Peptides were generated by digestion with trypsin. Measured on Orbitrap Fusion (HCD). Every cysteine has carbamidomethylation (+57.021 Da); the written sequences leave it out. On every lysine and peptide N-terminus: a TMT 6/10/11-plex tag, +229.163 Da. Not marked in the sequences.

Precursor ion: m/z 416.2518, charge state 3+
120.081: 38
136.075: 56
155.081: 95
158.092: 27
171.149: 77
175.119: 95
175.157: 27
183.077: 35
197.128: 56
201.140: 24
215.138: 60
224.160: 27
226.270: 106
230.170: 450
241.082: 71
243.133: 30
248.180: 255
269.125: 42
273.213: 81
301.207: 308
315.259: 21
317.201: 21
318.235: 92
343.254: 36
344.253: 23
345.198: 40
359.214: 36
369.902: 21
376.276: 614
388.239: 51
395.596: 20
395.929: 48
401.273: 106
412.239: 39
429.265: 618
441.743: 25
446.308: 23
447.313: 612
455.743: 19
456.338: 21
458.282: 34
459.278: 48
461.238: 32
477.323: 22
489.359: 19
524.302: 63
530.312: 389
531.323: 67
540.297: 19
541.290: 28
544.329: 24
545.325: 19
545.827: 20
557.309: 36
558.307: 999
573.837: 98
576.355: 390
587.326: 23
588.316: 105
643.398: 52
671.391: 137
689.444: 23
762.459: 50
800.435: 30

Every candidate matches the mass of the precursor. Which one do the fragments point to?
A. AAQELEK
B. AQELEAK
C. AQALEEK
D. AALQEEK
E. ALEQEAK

The answer is B, AQELEAK.

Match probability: 0.99
Assigned peaks: 215.138 [EL-CO internal], 224.160 [y2++], 230.170 [whole tag], 243.133 [EL internal], 273.213 [a1], 301.207 [b1], 376.276 [y1], 401.273 [a2], 412.239 [b2-NH3], 429.265 [b2], 447.313 [y2], 530.312 [a3], 540.297 [b3-H2O], 558.307 [b3], 576.355 [y3], 643.398 [a4], 671.391 [b4], 689.444 [y4], 800.435 [b5]